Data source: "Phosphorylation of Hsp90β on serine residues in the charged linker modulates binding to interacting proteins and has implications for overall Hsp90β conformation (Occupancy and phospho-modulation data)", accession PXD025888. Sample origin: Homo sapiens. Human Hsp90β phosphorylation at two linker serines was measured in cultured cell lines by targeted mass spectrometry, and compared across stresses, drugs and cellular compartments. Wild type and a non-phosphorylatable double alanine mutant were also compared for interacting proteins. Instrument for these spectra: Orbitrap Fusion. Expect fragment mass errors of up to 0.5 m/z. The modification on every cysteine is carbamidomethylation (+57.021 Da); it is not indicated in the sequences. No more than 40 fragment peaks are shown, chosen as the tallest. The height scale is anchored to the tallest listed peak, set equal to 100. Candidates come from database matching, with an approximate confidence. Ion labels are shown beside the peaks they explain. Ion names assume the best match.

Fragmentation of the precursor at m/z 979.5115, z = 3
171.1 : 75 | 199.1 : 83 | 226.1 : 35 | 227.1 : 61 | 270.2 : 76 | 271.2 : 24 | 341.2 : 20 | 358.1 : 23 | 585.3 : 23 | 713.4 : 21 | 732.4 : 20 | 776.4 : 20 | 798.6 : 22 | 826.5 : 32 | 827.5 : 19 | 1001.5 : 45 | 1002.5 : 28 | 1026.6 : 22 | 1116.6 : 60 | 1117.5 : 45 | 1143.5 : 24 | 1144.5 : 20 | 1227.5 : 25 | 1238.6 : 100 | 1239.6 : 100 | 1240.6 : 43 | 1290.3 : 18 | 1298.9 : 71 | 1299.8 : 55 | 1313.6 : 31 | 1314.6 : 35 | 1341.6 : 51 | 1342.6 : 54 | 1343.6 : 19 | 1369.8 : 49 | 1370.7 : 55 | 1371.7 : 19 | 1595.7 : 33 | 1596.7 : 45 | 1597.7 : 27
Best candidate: no peptide assigned